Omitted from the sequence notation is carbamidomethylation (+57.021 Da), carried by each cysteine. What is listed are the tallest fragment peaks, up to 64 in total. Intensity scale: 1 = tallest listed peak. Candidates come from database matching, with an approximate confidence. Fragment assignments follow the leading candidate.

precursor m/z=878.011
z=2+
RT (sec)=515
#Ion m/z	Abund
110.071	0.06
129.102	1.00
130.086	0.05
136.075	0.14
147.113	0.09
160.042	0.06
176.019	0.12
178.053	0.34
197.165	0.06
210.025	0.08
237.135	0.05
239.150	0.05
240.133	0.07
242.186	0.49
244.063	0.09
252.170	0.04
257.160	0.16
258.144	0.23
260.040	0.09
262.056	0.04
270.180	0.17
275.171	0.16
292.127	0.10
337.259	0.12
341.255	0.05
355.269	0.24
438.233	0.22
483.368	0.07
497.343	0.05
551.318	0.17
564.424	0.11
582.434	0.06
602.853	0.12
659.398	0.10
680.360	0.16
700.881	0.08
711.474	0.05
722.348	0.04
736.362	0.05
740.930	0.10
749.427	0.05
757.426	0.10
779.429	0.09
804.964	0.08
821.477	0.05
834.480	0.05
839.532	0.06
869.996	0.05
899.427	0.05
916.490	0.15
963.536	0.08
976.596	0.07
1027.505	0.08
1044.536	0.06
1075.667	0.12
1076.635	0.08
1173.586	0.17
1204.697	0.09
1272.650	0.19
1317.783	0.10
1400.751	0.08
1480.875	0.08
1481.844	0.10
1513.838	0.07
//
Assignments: 110.071 = Imm-H; 129.102 = y1-18; 130.086 = y1-17; 136.075 = Imm-Y; 147.113 = y1; 237.135 = int HV; 242.186 = b2; 257.160 = y2-18; 258.144 = y2-17; 275.171 = y2; 292.127 = int YQ; 337.259 = b3-18; 341.255 = int LKV; 355.269 = b3; 438.233 = y3; 483.368 = b4; 551.318 = y4; 564.424 = b5-18; 582.434 = b5; 602.853 = b10^2+; 659.398 = b11^2+; 680.360 = y5; 700.881 = y11^2+; 711.474 = b6; 740.930 = b12^2+; 757.426 = y12^2+; 779.429 = y6; 804.964 = b13^2+; 821.477 = y13^2+; 839.532 = b7; 916.490 = y7; 976.596 = b8; 1027.505 = y8-17; 1044.536 = y8; 1075.667 = b9; 1173.586 = y9; 1204.697 = b10; 1272.650 = y10; 1317.783 = b11; 1400.751 = y11; 1513.838 = y12
Proposed sequence: LKLKVEQHVELYQK
Posterior probability: 99%
Chemical formula: C81H135N21O22
Calculated mass: 1754.0091 Da
Backbone bonds with an ion: 13 of 13
Protein match: Transforming growth factor beta-1 proprotein (TGFB1, P01137)
Residues: 160-173
Order not fixed by the main ion series: none

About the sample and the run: The analysed material came from Homo sapiens. The sample: material: recombinant latency-associated peptide of TGF-beta1. Proteolytic enzyme: trypsin. These are HCD spectra.